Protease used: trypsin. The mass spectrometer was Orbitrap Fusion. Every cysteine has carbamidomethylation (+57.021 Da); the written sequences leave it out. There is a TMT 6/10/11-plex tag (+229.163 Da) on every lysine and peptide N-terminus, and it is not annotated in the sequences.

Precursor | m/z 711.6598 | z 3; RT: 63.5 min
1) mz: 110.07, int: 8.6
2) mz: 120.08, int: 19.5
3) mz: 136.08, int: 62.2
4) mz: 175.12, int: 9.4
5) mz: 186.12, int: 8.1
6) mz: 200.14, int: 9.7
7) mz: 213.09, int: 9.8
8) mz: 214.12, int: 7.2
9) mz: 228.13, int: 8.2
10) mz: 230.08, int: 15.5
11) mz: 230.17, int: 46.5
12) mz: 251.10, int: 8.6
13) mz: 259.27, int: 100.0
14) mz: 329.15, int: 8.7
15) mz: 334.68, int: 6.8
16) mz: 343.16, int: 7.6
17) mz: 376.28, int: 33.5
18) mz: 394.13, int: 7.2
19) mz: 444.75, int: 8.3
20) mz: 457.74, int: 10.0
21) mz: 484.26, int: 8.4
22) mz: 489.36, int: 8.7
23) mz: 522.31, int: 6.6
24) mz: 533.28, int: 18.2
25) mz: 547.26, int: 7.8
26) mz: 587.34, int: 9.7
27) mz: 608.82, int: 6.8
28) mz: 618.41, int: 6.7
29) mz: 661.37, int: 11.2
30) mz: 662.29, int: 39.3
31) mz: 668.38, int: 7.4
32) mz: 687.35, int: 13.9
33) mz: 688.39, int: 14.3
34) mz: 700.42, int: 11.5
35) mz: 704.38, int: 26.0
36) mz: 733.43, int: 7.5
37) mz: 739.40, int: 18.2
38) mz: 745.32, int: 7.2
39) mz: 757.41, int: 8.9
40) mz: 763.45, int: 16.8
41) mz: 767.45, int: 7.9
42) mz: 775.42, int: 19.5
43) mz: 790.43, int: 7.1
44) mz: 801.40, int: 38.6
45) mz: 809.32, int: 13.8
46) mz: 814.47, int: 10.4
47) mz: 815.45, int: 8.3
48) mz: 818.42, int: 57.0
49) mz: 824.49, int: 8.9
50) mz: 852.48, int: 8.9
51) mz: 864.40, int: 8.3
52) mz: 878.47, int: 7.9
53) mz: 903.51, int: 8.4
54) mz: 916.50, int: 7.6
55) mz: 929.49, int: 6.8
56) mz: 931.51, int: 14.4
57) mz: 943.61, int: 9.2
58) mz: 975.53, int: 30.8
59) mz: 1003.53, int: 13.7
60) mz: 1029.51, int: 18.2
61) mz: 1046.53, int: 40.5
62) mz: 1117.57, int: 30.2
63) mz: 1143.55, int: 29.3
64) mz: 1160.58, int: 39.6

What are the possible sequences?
{"SDDDM(ox)FSDPDLQLAYR": 0.99}

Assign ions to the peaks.
- Y immonium, 136.08
- cleaved tag, 230.17
- b4, 662.29
- y8, 975.53
- F immonium, 120.08
- y6, 763.45
- b5, 809.32
- y1, 175.12
- y7, 878.47
- b3, 547.26
- b5-CH4SO, 745.32
- y4, 522.31

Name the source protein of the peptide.
HTH-type transcriptional regulator Xre (xre, P23789), residues 66 to 81.